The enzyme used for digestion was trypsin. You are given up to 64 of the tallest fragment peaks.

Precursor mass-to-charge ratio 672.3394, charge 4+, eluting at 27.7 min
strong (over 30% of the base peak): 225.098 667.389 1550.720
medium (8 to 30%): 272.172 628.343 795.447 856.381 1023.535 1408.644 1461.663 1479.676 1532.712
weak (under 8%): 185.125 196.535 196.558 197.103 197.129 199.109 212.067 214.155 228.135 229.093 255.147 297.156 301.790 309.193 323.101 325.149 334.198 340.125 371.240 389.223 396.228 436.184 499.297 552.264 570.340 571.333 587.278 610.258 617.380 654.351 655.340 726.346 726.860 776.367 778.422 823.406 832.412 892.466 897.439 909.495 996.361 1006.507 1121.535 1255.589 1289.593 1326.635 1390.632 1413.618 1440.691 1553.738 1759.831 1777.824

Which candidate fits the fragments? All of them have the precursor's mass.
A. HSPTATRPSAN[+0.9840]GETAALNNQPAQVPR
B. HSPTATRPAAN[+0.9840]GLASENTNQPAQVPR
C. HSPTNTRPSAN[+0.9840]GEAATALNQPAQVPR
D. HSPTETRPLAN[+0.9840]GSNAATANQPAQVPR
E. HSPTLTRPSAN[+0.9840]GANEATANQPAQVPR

HSPTATRPSAN[+0.9840]GETAALNNQPAQVPR, choice A. Matching b and y ions: 16 for A, 10 for B, 10 for C, 10 for D and 10 for E.

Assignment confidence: 85%
Labelled peaks:
- 197.103: a2
- 197.129: internal VP
- 199.109: internal PT
- 225.098: b2
- 228.135: internal LN
- 229.093: internal NN
- 255.147: y2-NH3
- 272.172: y2
- 297.156: internal QPA
- 334.198: y6^2
- 371.240: y3
- 396.228: internal PAQV
- 499.297: y4
- 552.264: b11-H2O^2
- 570.340: y5
- 667.389: y6
- 778.422: y7-NH3
- 795.447: y7
- 823.406: b17-H2O^2
- 832.412: b17^2
- 892.466: y8-NH3
- 909.495: y8
- 1006.507: b10
- 1023.535: y9
- 1121.535: b11
- 1289.593: b13-H2O
- 1390.632: b14-H2O
- 1408.644: b14
- 1461.663: b15-H2O
- 1479.676: b15
- 1532.712: b16-H2O
- 1550.720: b16
- 1759.831: b18-H2O